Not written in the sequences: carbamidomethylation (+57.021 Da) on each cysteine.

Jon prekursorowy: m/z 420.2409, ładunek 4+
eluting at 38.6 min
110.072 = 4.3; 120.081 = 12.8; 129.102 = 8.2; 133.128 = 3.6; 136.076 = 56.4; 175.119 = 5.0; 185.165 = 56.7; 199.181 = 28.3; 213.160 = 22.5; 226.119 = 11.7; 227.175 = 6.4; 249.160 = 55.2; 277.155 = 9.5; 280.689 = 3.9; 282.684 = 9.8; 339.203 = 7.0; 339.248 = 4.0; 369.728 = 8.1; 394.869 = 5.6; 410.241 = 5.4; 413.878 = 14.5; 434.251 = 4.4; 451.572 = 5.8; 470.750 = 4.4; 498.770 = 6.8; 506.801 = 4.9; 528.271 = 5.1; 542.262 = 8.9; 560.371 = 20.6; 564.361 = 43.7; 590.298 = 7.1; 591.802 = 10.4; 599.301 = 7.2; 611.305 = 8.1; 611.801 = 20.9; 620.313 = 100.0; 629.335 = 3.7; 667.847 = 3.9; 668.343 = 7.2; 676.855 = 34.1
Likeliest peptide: LVLLGGEEEGPRRPR
Assignment confidence: 99%
Elemental formula: C72H124N24O22
Monoisotopic mass: 1676.9322 Da
Error: +1.4 ppm
Matched intensity: 54%
Bond coverage: 8 of 14
Precursor neutral mass: 1676.934 Da
Order not shown by the fragments: L1-V2, G6-E7, G10-P14
Peak assignments: 175.119 = y1, 185.165 = a2, 199.181 = int(LL-CO), 213.160 = b2, 227.175 = int(LL), 369.728 = y6++, 394.869 = y10+++, 413.878 = y11+++, 434.251 = y7++, 451.572 = y12+++, 498.770 = y8++, 591.802 = y10++, 611.305 = y11-H2O++, 611.801 = y11-NH3++, 620.313 = y11++, 667.847 = y12-H2O++, 668.343 = y12-NH3++, 676.855 = y12++

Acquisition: Species of origin: Homo sapiens. Recorded for this sample: extract: whole proteome; method: triplex SILAC (light/medium/heavy), basic reversed-phase fractionation, Q Exactive; silac mix: light DMSO, medium lenalidomide 1 uM, heavy lenalidomide 10 uM; fraction: 08. Proteins were subjected to digestion with trypsin. Which fragmentation method? HCD.